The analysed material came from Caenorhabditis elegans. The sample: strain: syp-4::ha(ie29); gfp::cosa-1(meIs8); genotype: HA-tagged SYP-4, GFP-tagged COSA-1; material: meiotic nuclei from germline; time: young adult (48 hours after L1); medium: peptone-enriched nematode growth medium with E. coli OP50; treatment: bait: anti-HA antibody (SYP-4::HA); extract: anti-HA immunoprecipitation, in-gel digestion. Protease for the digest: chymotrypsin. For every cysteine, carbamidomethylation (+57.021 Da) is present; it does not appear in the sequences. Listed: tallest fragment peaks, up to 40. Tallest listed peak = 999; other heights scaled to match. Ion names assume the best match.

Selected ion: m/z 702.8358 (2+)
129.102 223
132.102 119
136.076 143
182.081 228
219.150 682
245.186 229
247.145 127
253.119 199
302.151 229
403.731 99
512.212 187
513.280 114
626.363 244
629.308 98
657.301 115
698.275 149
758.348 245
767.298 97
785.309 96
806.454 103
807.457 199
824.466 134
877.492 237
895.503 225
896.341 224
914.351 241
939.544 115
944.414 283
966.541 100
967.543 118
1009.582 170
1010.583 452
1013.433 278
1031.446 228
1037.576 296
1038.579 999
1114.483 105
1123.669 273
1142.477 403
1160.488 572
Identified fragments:
* 132.102 = y1 +L
* 245.186 = y2 +L
* 629.308 = y12^2
* 247.145 = b2 +FV
* 657.301 = b6
* 758.348 = b7 +T
* 944.414 = b9 +AD
* 1031.446 = b10 +S
* 1160.488 = b11 +E
* 1013.433 = b10-H2O
* 1142.477 = b11-H2O
* 219.150 = a2
Rank 1: FVDASHTADSELL, secure
Mods: none
Precursor error: +0.1 ppm
Matched intensity: 36%
Backbone bonds with an ion: 8 of 12
From protein: Uncharacterized protein F23B12.7 (F23B12.7, Q19753)
Residues whose order the peaks leave open: D3-H6, A8-D9